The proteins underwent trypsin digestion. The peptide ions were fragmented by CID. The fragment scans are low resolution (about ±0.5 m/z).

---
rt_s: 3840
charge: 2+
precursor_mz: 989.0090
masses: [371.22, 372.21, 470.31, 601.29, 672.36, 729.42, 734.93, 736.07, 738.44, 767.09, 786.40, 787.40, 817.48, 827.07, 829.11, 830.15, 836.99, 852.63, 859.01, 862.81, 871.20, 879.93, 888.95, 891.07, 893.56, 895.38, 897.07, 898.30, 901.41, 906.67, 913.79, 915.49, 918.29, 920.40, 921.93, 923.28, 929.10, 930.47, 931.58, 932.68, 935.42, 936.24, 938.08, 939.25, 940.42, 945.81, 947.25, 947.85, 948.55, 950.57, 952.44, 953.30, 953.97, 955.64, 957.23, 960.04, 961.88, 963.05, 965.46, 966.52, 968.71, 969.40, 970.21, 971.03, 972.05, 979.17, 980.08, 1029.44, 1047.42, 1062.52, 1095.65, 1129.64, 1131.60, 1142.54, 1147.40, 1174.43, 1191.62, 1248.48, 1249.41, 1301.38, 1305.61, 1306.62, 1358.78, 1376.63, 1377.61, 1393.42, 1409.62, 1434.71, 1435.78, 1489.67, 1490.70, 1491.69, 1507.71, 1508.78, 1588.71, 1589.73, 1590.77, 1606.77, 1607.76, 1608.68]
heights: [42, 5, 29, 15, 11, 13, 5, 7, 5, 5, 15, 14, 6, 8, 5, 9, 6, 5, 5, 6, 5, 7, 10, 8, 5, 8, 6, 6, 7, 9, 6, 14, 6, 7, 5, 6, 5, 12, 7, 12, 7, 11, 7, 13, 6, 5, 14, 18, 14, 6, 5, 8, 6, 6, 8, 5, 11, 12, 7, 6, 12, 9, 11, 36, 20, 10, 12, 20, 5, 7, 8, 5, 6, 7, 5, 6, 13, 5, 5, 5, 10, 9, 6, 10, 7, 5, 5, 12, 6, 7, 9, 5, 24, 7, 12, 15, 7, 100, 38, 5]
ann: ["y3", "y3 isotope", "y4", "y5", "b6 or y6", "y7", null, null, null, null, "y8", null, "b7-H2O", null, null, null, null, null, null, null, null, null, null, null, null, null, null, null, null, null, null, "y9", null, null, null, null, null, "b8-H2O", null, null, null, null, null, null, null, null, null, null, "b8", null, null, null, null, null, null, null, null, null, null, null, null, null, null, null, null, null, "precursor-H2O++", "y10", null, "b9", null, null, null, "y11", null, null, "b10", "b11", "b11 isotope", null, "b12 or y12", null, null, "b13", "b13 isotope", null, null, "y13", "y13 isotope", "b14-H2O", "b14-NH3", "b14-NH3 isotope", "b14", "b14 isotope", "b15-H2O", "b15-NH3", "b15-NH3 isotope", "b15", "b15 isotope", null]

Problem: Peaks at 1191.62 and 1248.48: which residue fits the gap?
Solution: The two peaks differ by 56.86; this matches glycine (G), residue mass 57.02.

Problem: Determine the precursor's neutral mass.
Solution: Neutral mass = 2 × (m/z − 1.00728) = 1976.003 Da.

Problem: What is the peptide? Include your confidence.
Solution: TQVTIEYLNEGGAMVPVR (prob. 0.99)

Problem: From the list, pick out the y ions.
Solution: y3, y4, y5, y7, y8, y9, y10, y11 and y13.